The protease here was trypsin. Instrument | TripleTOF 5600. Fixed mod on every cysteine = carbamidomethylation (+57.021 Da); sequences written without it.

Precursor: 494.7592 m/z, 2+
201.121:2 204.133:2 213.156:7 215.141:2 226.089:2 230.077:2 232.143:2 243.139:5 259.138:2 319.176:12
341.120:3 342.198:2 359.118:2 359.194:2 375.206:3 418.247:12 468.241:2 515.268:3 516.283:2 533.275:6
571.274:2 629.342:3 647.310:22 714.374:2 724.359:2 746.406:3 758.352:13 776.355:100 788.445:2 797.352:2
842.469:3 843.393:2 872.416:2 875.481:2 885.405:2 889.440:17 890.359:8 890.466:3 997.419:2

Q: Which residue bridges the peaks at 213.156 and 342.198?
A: Between the peaks lies a gap of 129.042, matching glutamate (E), for which the residue mass is 129.043.

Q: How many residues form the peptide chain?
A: Length: 9 residues.

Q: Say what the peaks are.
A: b2 (213.156), ND internal (230.077), y2 (232.143), y3 (319.176), b3 (342.198), END internal (359.118), y4 (418.247), y5 (533.275), b5 (571.274), y6 (647.310), y7-H2O (758.352), y7 (776.355), y8-NH3 (872.416), y8 (889.440)

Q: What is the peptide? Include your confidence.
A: VIENDVSGR
Posterior probability: 0.99
Other contenders: n/a

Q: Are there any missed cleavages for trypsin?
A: It has none.